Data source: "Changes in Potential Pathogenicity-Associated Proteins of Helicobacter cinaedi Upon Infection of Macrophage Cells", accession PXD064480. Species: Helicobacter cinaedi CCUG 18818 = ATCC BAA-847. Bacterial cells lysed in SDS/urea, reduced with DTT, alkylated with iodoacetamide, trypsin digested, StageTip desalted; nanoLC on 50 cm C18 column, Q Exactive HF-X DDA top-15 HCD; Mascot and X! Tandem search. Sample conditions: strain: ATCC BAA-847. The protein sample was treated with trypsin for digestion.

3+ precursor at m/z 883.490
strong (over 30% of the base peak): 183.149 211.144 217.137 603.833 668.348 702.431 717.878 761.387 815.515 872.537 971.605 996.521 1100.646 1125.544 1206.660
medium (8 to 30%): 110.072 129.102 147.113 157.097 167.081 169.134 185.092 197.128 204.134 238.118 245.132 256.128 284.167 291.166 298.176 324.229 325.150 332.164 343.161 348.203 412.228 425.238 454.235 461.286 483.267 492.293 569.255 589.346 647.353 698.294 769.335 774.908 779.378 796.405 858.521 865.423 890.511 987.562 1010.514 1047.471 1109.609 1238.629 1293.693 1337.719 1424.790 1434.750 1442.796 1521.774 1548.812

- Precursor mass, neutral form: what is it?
  2647.448 Da, from (m/z − 1.00728) × 3.

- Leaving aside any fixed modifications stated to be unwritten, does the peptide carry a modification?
  Modifications to report: none.

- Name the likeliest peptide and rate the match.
  - IPHIQIIGVEPSASPLLSQGQAGAHK (very strong)

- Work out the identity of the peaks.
  y1 +K: 147.113
y4 +GAH: 412.228
y5 +A: 483.267
y7 +GQ: 668.348
y8 +Q: 796.405
y10 +LS: 996.521
y11 +L: 1109.609
y12 +P: 1206.660
y12^2: 603.833
y13 +S: 1293.693
y13^2: 647.353
y16 +PSA: 1548.812
y16^2: 774.908
b2 +IP: 211.144
b3 +H: 348.203
b4 +I: 461.286
b5 +Q: 589.346
b6 +I: 702.431
b7 +I: 815.515
b8 +G: 872.537
b9 +V: 971.605
b10 +E: 1100.646
b14: 1442.796
y1-H2O: 129.102
y8-NH3: 779.378
y9-H2O: 865.423
y15-NH3^2: 717.878
b14-H2O: 1424.790
a2: 183.149
int(GV): 157.097
int(PS-H2O): 167.081
int(PS): 185.092
int(PSA-H2O): 238.118
int(PSA): 256.128
int(SPL): 298.176
int(PLL): 324.229
int(PSAS): 343.161
int(HIQI): 492.293
imm H: 110.072
Likely co-fragmented peptide: MLSPVIDKLAEDYSGK [z=2] - y2 204.134, b2 245.132, y3 291.166, b3 332.164, y5 569.255, y7 769.335, y9 1010.514, y10 1125.544, y11 1238.629, y13 1434.750, y14 1521.774